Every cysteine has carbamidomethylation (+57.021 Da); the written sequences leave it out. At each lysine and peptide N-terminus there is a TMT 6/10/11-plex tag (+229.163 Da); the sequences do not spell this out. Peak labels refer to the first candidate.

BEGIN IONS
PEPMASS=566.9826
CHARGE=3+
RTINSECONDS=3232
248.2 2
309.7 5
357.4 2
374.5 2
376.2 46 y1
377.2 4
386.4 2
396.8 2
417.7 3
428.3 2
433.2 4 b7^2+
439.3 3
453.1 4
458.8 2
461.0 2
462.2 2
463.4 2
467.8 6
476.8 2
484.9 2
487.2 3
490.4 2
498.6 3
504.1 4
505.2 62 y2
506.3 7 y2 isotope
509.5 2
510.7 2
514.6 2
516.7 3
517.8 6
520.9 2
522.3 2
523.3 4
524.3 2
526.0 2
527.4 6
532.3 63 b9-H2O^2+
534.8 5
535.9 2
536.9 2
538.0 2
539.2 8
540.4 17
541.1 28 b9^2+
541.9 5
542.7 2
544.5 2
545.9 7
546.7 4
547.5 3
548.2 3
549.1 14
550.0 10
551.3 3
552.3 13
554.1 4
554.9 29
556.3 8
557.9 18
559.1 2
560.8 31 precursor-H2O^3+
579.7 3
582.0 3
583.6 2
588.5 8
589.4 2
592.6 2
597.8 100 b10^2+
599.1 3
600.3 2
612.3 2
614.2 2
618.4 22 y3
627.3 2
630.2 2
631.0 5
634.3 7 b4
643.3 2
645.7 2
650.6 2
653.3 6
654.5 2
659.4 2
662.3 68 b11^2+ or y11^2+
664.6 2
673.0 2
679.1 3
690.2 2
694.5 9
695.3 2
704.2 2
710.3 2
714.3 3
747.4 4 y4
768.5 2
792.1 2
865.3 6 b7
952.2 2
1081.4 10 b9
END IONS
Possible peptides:
  FGVTSGSSELEK (almost certain)
Molecular formula: C69[13C]8H125N15[15N]2O25; Calculated mass: 1697.9242 Da; Bonds covered: 6 of 11; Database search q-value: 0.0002; Protein: COMM domain-containing protein 7 (Commd7, Q8BG94); Position in protein: 141-152; Neutral mass: 1697.926 Da; Order not shown by the fragments: F1-T4, S5-S7

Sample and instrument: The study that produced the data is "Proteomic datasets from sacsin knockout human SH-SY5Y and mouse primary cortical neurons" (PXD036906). The sample was prepared from Mus musculus. Peptides were generated by digestion with trypsin. The spectra were recorded with CID fragmentation. Fragments were measured at unit resolution, so match them within 0.5 m/z.